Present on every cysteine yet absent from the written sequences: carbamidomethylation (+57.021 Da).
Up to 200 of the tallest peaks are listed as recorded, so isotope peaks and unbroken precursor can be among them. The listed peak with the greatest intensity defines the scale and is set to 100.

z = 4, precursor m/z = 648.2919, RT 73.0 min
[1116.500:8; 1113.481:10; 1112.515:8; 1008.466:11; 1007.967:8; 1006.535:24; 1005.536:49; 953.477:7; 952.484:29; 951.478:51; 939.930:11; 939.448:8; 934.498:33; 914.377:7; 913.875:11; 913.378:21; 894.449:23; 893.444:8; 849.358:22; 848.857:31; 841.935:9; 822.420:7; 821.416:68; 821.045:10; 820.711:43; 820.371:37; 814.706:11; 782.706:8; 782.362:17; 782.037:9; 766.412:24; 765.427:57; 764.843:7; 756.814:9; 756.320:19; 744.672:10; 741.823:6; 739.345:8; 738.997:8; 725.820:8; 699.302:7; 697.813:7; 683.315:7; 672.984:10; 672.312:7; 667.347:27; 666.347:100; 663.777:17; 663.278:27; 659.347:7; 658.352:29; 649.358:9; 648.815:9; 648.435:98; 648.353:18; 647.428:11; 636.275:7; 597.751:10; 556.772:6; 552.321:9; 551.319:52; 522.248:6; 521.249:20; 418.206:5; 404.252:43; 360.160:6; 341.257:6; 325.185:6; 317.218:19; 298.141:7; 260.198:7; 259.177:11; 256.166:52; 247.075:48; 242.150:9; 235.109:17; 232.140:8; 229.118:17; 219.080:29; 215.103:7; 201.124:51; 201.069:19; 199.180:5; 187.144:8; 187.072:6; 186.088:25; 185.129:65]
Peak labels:
260.198 → y2 +LK
317.218 → y3 +G
404.252 → y4 +S
551.319 → y5 +F
666.347 → y6 +D
765.427 → y7 +V
894.449 → y8 +E
951.478 → y9 +G
739.345 → y13^2+
939.448 → y16^2+ +EDR
1007.967 → y17^2+ +H
672.312 → y17^3+
782.037 → y20^3+ +LSE
820.371 → y21^3+ +D
247.075 → b2 +MD
360.160 → b3 +L
1113.481 → b9
663.278 → b11^2+ +PD
756.320 → b12^2+ +W
848.857 → b14^2+ +QG
913.378 → b15^2+ +E
219.080 → a2
186.088 → int. QG
187.072 → int. GE
201.124 → int. LS
215.103 → int. VD
229.118 → int. DL
235.109 → int. FS
552.321 → y5 13C
663.777 → b11^2+ 13C
667.347 → y6 13C
820.711 → y21^3+ 13C
821.045 → y21^3+ 13C2
849.358 → b14^2+ 13C
913.875 → b15^2+ 13C
914.377 → b15^2+ 13C2
952.484 → y9 13C
1008.466 → y17^2+ 13C
First choice: MDLSEHEDRPDWQGEVDFSGLK, 99%
Elemental formula: C111H164N30O40S
Calculated monoisotopic mass: 2589.1442 Da
Explained intensity: 54%
Backbone bonds with an ion: 16 of 21
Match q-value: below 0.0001
From protein: UPF0114 protein Pden_1880 (Pden_1880, A1B381)
Residues: 85-106
Precursor neutral mass: 2589.138 Da
Order taken from the database: S4-E5, E7-R9, P10-D11, L21-K22

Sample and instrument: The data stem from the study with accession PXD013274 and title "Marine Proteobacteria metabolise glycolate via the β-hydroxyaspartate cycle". In terms of species, the sample is from Paracoccus denitrificans PD1222. Recorded for this sample: strain: PD1222; material: cells; time: mid-exponential phase; extract: SDS lysate, tryptic peptides (SP3). The peptides come from proteins digested with trypsin. The mass spectrometer used for acquisition was Q Exactive.